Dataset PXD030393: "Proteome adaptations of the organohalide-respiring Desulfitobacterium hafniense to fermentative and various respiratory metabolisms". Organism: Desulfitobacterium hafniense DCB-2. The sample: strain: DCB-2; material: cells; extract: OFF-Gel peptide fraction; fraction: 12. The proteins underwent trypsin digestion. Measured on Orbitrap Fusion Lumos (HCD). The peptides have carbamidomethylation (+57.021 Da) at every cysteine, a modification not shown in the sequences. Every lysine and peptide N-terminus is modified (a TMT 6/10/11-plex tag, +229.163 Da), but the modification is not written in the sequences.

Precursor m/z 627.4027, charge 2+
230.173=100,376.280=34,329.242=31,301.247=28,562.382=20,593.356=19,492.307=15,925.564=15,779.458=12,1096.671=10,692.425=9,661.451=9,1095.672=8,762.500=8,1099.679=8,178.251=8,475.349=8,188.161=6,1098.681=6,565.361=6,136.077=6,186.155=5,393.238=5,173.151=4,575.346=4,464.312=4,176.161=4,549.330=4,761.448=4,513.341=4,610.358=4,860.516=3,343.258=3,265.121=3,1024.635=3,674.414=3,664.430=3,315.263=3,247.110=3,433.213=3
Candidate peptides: {"VYTVSVK": "99%"}
Modifications: only the fixed ones
Formula: C53[13C]8H102N10[15N]2O15
Calculated monoisotopic mass: 1252.7797 Da
Share of listed intensity explained: 80%
Protein: Putative cell wall binding repeat 2-containing protein (Dhaf_4483, B8FWI6)
Protein positions: 373-379
Protein's organism: Desulfitobacterium hafniense
Observed mass: 1252.791 Da
Residues whose order the peaks leave open: none
Assigned peaks: immonium Y (136.077); tag ion (230.173); internal-YT-H2O (247.110); internal-YT (265.121); a1 (301.247); b1 (329.242); y1 (376.280); a2 (464.312); y2 (475.349); b2 (492.307); y3 (562.382); a3 (565.361); b3-H2O (575.346); b3 (593.356); y4 (661.451); a4 (664.430); b4-H2O (674.414); b4 (692.425); b5-H2O (761.448); y5 (762.500); b5 (779.458); b6-H2O (860.516); y6 (925.564)